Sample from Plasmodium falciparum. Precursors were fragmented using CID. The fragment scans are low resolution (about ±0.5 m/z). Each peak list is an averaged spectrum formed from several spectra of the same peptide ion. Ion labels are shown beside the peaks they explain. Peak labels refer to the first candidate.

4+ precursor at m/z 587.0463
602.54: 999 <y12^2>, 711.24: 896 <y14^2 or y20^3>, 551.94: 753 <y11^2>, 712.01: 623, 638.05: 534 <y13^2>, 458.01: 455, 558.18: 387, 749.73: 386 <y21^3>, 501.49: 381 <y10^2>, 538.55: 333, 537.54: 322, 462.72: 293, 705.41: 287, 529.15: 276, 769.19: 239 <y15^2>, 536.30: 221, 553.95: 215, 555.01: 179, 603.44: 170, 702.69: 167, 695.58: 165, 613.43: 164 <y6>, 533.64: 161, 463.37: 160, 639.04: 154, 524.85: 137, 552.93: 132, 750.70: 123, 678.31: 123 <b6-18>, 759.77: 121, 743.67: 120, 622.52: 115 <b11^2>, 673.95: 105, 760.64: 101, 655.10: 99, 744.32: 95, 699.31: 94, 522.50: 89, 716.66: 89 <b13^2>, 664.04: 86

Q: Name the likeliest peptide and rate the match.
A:
1. VDSEKHIDFATTSPFGGARPGR (prob. 99%)